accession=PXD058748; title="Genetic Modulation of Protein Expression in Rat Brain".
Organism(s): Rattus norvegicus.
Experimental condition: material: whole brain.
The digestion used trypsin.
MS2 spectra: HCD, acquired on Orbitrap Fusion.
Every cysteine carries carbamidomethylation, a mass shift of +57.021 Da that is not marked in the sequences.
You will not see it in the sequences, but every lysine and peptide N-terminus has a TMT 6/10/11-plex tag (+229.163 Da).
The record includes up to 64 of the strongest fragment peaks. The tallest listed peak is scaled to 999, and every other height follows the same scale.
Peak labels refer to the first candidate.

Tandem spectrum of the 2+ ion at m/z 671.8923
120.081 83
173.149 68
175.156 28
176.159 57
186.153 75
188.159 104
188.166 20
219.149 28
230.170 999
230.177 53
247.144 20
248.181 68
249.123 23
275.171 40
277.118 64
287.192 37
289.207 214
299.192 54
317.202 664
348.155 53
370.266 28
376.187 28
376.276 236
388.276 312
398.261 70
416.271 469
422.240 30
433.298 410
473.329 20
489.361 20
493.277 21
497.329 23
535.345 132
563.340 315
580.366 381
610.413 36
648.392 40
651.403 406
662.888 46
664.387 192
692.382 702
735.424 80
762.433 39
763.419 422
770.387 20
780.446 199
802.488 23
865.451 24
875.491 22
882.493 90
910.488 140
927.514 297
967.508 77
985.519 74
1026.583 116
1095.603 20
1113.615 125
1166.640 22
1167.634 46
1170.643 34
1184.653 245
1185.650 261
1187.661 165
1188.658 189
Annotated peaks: y1 (376.276), y2 (433.298), y3 (580.366), y4 (651.403), y5 (780.446), y6 (927.514), y7 (1026.583), b1 (317.202), b2 (416.271), b3 (563.340), b4 (692.382), b5 (763.419), b6 (910.488), b7 (967.508), y5-18 (762.433), b2-18 (398.261), a1 (289.207), a2 (388.276), a3 (535.345), a4 (664.387), a5 (735.424), a6 (882.493), prec-18^2 (662.888), int VF-28 (219.149), int VF (247.144), int FE-28 (249.123), int FE (277.118), int FEA (348.155), int VFE (376.187), imm F (120.081), cleaved tag (230.170)
Potential peptides:
  SVFEAFGK, high
Molecular formula: C58[13C]8H101N11[15N]2O16
Calculated mass: 1341.7698 Da
Explained intensity: 78%
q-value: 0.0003
Protein's organism: Rattus norvegicus